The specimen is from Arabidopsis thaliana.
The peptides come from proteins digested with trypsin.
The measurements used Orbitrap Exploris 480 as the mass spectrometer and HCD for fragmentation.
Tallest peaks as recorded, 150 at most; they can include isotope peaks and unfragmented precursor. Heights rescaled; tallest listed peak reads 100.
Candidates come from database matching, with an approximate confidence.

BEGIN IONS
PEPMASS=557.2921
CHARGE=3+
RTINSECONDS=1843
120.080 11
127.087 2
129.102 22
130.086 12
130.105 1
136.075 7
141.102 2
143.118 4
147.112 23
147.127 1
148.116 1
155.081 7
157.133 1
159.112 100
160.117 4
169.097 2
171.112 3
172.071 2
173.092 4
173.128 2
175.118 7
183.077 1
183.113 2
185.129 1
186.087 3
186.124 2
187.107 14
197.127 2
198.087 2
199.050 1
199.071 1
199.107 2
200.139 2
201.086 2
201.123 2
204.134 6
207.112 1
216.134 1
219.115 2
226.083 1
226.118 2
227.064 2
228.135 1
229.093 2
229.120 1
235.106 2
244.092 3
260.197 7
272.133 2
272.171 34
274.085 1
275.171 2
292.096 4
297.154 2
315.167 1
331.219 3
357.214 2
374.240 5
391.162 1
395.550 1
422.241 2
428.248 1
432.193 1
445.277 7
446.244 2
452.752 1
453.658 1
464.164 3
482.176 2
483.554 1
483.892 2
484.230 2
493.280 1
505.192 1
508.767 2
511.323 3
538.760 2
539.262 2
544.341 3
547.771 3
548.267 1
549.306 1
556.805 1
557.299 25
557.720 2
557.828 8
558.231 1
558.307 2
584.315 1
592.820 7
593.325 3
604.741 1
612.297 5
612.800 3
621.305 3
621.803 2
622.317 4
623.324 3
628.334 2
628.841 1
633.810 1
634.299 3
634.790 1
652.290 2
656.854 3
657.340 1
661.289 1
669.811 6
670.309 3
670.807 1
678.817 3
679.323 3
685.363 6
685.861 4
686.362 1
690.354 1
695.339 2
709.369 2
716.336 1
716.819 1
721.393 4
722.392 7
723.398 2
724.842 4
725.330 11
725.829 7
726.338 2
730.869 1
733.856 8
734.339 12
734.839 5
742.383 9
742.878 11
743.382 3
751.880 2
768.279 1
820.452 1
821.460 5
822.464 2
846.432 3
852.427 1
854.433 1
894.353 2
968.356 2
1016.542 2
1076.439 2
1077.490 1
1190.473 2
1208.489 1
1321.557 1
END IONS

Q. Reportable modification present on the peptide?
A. No reportable modification.

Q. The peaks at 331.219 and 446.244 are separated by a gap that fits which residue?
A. gap=115.025; residue=aspartate (D); residue mass=115.027

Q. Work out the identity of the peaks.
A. 175.12 y_1 +R; 331.22 y_2 +R; 446.24 y_3 +D; 1016.54 y_8; 592.82 y_10^2+ +PA; 628.33 y_11^2+ +A; 656.85 y_12^2+ +G; 685.36 y_13^2+ +G; 742.38 y_14^2+ +N; 187.11 b_2 +SV; 272.13 y_4-18^2+; 584.32 y_10-17^2+; 169.10 b_2-18; 159.11 a_2; 186.09 GGA internal; 226.12 GAP internal; 229.09 NGG internal; 297.15 PAQ internal; 160.12 a_2 M+1; 593.33 y_10^2+ M+1; 628.84 y_11^2+ M+1; 685.86 y_13^2+ M+1; 686.36 y_13^2+ M+2; 742.88 y_14^2+ M+1; 743.38 y_14^2+ M+2

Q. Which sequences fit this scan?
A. SVNGGAPAQTILDDRR
Confidence in the match: secure
Probable co-eluting peptide: GSM(+15.99)VVEAFAGK (2+, m/z 556.28): 147.11 y_1; 204.13 y_2; 275.17 y_3; 292.10 b_3; 391.16 b_4; 422.24 y_4; 622.32 y_6; 820.45 y_8